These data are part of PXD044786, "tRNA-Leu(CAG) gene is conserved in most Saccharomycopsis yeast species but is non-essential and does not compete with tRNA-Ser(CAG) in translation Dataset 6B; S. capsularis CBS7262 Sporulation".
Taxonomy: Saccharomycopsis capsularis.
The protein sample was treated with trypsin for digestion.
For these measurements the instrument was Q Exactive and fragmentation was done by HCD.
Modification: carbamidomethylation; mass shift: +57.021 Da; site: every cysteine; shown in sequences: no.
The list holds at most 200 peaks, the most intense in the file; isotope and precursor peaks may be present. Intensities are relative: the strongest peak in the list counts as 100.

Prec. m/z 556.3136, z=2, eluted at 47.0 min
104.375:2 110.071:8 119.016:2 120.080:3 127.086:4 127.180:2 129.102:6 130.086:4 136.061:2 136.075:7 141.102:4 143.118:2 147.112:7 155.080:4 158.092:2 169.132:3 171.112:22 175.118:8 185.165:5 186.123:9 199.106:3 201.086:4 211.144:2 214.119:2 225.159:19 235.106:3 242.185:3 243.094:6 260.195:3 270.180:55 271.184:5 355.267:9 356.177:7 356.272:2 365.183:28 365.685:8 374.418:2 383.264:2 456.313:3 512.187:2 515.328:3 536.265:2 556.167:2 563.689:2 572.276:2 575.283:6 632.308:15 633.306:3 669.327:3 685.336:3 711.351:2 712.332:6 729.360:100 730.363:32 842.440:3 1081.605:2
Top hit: IGVIPGGGGTQR
Confidence in the match: 99%
Modified residues: none
Elemental formula: C47H82N16O15
Calculated monoisotopic mass: 1110.6146 Da
Mass error: -1.7 ppm
Matched intensity: 71%
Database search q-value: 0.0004
Observed mass: 1110.613 Da
Peak labels:
* 127.09 = int PG-CO
* 143.12 = a2
* 155.08 = int PG
* 158.09 = y1-NH3
* 171.11 = b2
* 175.12 = y1
* 211.14 = int IP
* 242.19 = a3
* 270.18 = b3
* 271.18 = b3 13C
* 355.27 = a4
* 356.18 = y8-H2O^2
* 356.27 = a4 13C
* 365.18 = y8^2
* 365.69 = y8^2 13C
* 383.26 = b4
* 575.28 = y6
* 632.31 = y7
* 633.31 = y7 13C
* 711.35 = y8-H2O
* 712.33 = y8-NH3
* 729.36 = y8
* 730.36 = y8 13C
* 842.44 = y9